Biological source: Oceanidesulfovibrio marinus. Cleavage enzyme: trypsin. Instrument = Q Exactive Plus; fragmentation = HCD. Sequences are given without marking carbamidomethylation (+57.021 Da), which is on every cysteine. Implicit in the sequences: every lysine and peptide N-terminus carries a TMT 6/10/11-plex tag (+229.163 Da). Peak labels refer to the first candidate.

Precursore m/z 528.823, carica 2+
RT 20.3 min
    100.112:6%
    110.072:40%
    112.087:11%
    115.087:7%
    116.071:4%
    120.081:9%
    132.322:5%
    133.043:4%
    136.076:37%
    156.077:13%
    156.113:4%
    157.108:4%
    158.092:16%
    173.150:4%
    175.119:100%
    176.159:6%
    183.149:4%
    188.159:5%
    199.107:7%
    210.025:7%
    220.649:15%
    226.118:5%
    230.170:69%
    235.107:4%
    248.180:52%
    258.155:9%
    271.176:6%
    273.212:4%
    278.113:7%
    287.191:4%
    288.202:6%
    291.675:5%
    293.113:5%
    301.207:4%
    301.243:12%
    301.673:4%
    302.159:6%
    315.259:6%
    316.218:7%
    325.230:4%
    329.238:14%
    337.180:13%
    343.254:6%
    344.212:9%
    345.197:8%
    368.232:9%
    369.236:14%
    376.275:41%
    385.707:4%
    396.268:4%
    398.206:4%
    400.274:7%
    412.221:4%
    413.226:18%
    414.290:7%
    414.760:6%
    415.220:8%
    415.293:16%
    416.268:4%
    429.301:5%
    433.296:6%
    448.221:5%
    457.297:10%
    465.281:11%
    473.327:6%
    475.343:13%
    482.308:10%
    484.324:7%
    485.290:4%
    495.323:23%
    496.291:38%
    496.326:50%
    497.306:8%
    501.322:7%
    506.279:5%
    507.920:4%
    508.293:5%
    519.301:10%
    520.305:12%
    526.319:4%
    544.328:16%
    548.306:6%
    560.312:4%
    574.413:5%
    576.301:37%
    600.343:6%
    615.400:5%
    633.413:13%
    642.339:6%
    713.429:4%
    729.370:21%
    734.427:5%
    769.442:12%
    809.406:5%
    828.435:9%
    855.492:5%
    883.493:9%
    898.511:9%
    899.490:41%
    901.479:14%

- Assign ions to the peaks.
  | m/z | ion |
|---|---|
| 175.119 | y1 |
| 288.202 | y2 |
| 416.268 | y3 |
| 600.343 | y5 |
| 713.429 | y6 |
| 344.212 | b1 |
| 457.297 | b2 |
| 544.328 | b3 |
| 769.442 | b5 |
| 157.108 | y1-H2O |
| 158.092 | y1-NH3 |
| 271.176 | y2-NH3 |
| 496.291 | y4-NH3 |
| 291.675 | y5-H2O^2 |
| 526.319 | b3-H2O |
| 316.218 | a1 |
| 429.301 | a2 |
| 520.305 | parent-NH3^2 |
| 112.087 | R-NH3 immonium |
| 230.170 | whole tag |

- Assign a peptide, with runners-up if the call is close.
  NISPQIR [very high]

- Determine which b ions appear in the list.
  b1, b2, b3 and b5.

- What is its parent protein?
  Flagellar hook-associated protein 1 (flgK, A0A6P1ZI35), residues 385 to 391.

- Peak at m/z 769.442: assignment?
  What appears at m/z 769.442 is b5, namely the first 5 residues (NISPQ), charge 1+.

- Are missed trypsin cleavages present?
  Missed sites: 0.